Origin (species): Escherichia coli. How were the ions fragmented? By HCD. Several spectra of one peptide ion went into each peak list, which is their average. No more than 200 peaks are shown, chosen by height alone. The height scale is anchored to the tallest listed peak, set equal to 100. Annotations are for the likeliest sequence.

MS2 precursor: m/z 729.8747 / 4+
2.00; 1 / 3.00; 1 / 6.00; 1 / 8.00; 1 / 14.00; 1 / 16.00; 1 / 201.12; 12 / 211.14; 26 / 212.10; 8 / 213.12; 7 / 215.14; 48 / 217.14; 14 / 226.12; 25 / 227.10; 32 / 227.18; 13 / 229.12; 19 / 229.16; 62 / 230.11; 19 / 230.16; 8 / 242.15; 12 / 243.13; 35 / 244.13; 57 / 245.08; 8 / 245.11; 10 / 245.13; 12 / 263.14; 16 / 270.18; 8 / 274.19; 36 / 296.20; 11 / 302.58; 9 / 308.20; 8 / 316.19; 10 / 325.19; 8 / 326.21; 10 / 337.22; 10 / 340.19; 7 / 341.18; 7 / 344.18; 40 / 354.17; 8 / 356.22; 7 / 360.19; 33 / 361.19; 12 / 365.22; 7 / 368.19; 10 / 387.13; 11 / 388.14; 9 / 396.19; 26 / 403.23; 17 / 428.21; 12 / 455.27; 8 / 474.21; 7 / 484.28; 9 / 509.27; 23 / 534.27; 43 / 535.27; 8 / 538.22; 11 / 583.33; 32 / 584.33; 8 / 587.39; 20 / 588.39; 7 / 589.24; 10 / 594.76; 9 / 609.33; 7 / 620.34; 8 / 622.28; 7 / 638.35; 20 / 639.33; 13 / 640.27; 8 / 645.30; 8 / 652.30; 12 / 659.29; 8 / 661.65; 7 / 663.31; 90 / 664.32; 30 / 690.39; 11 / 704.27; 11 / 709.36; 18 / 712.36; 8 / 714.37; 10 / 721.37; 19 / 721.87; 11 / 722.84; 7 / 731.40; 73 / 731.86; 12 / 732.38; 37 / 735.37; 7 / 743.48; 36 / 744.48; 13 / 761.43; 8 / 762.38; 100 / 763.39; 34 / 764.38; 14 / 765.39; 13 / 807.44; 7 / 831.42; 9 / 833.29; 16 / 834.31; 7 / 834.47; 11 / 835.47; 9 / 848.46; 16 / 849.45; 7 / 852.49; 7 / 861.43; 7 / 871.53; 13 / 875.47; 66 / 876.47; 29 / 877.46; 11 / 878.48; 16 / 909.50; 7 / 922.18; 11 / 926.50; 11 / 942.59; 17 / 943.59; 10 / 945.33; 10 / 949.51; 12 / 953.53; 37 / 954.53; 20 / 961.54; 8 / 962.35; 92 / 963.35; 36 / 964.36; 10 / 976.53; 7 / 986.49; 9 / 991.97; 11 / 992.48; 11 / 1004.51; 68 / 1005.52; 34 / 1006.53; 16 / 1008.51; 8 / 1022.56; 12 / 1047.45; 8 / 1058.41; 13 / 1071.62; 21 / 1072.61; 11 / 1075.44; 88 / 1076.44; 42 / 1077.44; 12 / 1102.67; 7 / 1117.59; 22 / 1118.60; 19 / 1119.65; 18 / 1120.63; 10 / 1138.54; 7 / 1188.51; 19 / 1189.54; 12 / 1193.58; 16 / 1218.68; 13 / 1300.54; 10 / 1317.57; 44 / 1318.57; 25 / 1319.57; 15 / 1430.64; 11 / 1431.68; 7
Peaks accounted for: 761.43 y6, 848.46 y7 +S, 949.51 y8 +T, 1117.59 y10 +PA, 638.35 y12++ +GT, 242.15 b3 +AGL, 428.21 b5 +DA, 831.42 y7-NH3, 849.45 y7 isotope, 1118.60 y10 isotope
Proposed peptide: AGLDAGSGAVMVALNSLNGTPATSDSWLLK (confidence 90%)
Source protein: Periplasmic beta-glucosidase (bglX, P33363) | Position in protein: 242-271 | Protein's organism: Escherichia coli